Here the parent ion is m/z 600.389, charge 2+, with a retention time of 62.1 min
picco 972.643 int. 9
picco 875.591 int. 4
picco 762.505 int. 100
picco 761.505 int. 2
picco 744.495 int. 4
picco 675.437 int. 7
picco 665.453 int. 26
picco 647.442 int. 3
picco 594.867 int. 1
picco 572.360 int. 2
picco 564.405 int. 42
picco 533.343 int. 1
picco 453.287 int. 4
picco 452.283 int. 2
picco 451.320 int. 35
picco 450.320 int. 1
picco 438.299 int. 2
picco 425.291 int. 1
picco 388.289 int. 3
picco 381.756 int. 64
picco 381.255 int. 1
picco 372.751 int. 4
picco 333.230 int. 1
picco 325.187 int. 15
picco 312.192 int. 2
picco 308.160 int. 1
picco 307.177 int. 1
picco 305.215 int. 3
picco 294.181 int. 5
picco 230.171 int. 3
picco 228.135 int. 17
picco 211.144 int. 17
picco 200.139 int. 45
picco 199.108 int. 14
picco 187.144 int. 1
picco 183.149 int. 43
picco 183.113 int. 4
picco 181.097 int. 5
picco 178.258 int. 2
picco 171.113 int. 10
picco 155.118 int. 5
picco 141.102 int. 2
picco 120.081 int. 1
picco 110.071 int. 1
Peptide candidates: {"NIPIPTLK(+304.21)": "almost certain, 99%"}
Chemical formula: C50[13C]7H99N11[15N]2O14; Theoretical neutral mass: 1198.7610 Da; Cleavages seen: 6 of 7; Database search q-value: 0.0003; Precursor neutral mass: 1198.763 Da
Fragment ions:
* 451.320 = y1
* 564.405 = y2
* 665.453 = y3
* 762.505 = y4
* 381.756 = y4 2+
* 875.591 = y5
* 438.299 = y5 2+
* 972.643 = y6
* 228.135 = b2
* 325.187 = b3
* 647.442 = y3-H2O
* 744.495 = y4-H2O
* 372.751 = y4-H2O 2+
* 307.177 = b3-H2O
* 308.160 = b3-NH3
* 200.139 = a2
* 171.113 = int PT-CO
* 181.097 = int PT-H2O
* 183.149 = int IP-CO
* 199.108 = int PT
* 211.144 = int IP
* 294.181 = int IPT-H2O
* 312.192 = int IPT
* 305.215 = whole tag

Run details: In terms of species, the sample is from Mus musculus. Conditions of this sample: material: heart. The sample was digested using trypsin. MS2 spectra: HCD, acquired on Orbitrap Fusion Lumos.